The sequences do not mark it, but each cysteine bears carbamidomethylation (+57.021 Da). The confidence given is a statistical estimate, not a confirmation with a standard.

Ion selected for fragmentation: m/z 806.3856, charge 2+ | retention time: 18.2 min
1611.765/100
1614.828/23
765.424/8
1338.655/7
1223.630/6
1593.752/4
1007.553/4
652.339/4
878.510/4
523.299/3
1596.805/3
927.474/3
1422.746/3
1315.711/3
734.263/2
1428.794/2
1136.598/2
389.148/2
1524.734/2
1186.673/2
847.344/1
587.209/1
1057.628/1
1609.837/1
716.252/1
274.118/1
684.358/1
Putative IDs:
- SWDSEEILEGYKR, 99%
Modified residues: none
Formula: C71H106N18O25
Calculated mass: 1610.7577 Da
Mass error: -0.6 ppm
Cleavages seen: 9 of 12
Precursor neutral mass: 1610.757 Da
Residues whose order the peaks leave open: G10-R13
Fragment assignments: 523.30 y4, 652.34 y5, 765.42 y6, 878.51 y7, 1007.55 y8, 1136.60 y9, 1223.63 y10, 1338.66 y11, 1524.73 y12, 274.12 b2, 389.15 b3, 734.26 b6, 847.34 b7, 587.21 b5-H2O, 716.25 b6-H2O, 1611.77 precursor

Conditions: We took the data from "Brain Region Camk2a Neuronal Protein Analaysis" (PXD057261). organism=Mus musculus. Recorded for this sample: extract: BONCAT-labelled protein enrichment (DBCO beads). Peptides were produced with trypsin as the protease. Acquisition was done on timsTOF Pro.